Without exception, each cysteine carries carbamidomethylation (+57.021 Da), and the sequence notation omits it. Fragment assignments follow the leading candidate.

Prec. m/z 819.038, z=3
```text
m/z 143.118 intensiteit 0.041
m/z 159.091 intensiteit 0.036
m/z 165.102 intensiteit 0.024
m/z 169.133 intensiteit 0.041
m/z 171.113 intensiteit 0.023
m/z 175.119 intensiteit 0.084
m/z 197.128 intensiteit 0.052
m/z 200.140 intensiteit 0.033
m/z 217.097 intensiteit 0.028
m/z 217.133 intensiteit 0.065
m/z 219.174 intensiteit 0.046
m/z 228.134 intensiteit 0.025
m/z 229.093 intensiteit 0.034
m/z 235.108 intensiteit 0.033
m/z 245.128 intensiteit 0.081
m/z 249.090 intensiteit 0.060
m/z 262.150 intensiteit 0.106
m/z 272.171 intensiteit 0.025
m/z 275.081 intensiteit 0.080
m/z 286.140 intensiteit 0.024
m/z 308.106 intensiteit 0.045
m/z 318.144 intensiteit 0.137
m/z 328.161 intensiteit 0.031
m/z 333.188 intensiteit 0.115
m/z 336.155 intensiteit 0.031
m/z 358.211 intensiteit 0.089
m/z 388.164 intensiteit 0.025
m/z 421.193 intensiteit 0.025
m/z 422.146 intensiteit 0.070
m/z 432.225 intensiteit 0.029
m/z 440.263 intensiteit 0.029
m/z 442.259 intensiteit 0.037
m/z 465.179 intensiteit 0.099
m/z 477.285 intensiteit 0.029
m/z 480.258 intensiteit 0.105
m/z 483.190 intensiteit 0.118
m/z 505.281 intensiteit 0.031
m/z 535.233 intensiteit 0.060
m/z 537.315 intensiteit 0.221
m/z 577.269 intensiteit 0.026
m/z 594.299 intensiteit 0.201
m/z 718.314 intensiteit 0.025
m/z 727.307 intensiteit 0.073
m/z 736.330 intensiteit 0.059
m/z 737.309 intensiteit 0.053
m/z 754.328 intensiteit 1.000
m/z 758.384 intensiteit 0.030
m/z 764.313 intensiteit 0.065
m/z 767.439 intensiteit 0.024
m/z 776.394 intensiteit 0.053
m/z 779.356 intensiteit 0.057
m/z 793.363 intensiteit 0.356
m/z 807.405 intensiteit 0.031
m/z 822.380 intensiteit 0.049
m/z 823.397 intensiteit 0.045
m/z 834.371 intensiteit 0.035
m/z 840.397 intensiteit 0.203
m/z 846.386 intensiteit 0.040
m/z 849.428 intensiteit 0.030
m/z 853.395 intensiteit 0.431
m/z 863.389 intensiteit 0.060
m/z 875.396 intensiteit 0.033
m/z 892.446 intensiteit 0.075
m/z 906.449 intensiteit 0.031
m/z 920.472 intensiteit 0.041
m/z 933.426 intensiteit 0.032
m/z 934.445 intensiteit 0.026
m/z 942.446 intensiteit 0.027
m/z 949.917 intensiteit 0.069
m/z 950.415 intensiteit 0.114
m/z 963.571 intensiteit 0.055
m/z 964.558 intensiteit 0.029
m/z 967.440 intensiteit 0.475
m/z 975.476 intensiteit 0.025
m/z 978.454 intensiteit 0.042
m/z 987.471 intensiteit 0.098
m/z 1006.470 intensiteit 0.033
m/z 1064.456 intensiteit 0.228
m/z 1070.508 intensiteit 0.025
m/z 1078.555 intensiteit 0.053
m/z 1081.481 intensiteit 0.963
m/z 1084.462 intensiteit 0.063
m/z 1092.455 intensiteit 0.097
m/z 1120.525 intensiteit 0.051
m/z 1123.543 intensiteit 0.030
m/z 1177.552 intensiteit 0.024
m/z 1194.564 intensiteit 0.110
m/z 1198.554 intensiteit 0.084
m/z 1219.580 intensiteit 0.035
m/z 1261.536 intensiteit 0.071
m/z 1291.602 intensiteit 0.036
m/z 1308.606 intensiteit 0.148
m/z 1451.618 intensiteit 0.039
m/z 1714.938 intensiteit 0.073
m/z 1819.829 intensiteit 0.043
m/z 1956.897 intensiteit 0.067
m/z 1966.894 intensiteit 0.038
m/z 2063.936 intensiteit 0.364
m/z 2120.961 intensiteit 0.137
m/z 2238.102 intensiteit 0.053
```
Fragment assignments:
* 175.119 = y_1
* 262.150 = y_2
* 333.188 = y_3
* 480.258 = y_4
* 594.299 = y_5
* 754.328 = y_6
* 853.395 = y_7
* 967.440 = y_8
* 1081.481 = y_9
* 1194.564 = y_10
* 1308.606 = y_11
* 235.108 = b_2
* 336.155 = b_3
* 483.190 = b_4
* 727.307 = b_6
* 840.397 = b_7
* 987.471 = b_8
* 1261.536 = b_10
* 245.128 = y_2-NH3
* 577.269 = y_5-NH3
* 737.309 = y_6-NH3
* 950.415 = y_8-NH3
* 1064.456 = y_9-NH3
* 1177.552 = y_10-NH3
* 1451.618 = y_12-NH3
* 978.454 = y_16-NH3^2
* 217.097 = b_2-H2O
* 318.144 = b_3-H2O
* 465.179 = b_4-H2O
* 776.394 = b_7-CH4SO
* 822.380 = b_7-H2O
* 200.140 = internal-NI-CO
* 228.134 = internal-NI
* 229.093 = internal-NN
* 249.090 = internal-TM[+15.9949]
* 275.081 = internal-CN
* 308.106 = internal-FC
* 328.161 = internal-NNV
* 358.211 = internal-PFL
* 388.164 = internal-CNI
* 422.146 = internal-FCN
* 505.281 = internal-PFLF
* 535.233 = internal-LFCN
* 779.356 = internal-PFLFCN
ID: FSTM[+15.9949]PFLFCNINNVCNFASR [99%]
Molecular formula: C108H159N29O31S3
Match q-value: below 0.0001
From protein: Collagen alpha-1(IV) chain (COL4A1, P02462)
Location: 1497-1516
Protein's organism: Homo sapiens
Precursor neutral mass: 2454.092 Da

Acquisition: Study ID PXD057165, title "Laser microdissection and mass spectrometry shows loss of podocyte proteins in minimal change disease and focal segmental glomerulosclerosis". Derived from Homo sapiens. The sample: material: kidney glomeruli (laser-microdissected, FFPE biopsy); clinical group: membranous nephropathy. The sample was digested using trypsin. The data come from Q Exactive.